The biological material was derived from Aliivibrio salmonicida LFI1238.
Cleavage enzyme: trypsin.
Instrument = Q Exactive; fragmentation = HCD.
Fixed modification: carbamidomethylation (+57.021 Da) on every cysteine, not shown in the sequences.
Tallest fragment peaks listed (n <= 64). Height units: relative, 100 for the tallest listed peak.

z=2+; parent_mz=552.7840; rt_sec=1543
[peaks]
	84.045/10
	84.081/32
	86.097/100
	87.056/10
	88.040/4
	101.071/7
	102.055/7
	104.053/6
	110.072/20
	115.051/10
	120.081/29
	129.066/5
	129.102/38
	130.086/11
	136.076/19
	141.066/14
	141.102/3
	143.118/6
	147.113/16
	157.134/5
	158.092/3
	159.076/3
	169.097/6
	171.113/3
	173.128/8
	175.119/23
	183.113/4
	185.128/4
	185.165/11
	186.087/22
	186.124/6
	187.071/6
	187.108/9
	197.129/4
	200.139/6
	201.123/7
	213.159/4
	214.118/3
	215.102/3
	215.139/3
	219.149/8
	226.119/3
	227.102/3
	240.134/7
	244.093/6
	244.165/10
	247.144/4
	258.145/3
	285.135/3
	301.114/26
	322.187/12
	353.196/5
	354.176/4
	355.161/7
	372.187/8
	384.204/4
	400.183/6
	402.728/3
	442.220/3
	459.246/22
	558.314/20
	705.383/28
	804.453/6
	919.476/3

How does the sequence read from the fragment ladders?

Precursor record: m/z 552.7840 | charge 2+ | neutral mass 1103.553 Da.

y-ion ladder, read starting at the C-terminus, from H2O plus a proton (19.018):
y1 175.119: +156.101 = R
y2 322.187: +147.068 = F
y3 459.246: +137.059 = H
y4 558.314: +99.068 = V
y5 705.383: +147.069 = F
y6 804.453: +99.070 = V
y7 919.476: +115.023 = D
Going from the last y ion to the whole peptide (MH+): 185.08 = possibly A + N, or G + Q

b series from the N-terminal end, starting value H+ (1.007):
b 115.051: +114.044 = a gap consistent with N, or G + G
b 186.087: +71.036 = A
b 301.114: +115.027 = D
b 400.183: +99.069 = V

The steps fix [114.044]ADVFVHFR, where a mass stands for residues that they leave open.

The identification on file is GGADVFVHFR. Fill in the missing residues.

114.044 Da is GG, whose residues add up to 114.043.
Whole peptide: calculated 1103.551 Da, measured 1103.553.

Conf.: 99%
Assigned peaks:
120.081: immonium F
705.383: y5+
301.114: b4+
175.119: y1+
459.246: y3+
186.087: b3+
110.072: immonium H
558.314: y4+
322.187: y2+
115.051: b2+
87.056: a2+
372.187: a5+
244.093: GAD internal
804.453: y6+
400.183: b5+
353.196: y5++
384.204: FVH internal
88.040: immonium D
158.092: a3+
402.728: y6++
919.476: y7+
442.220: y3-NH3+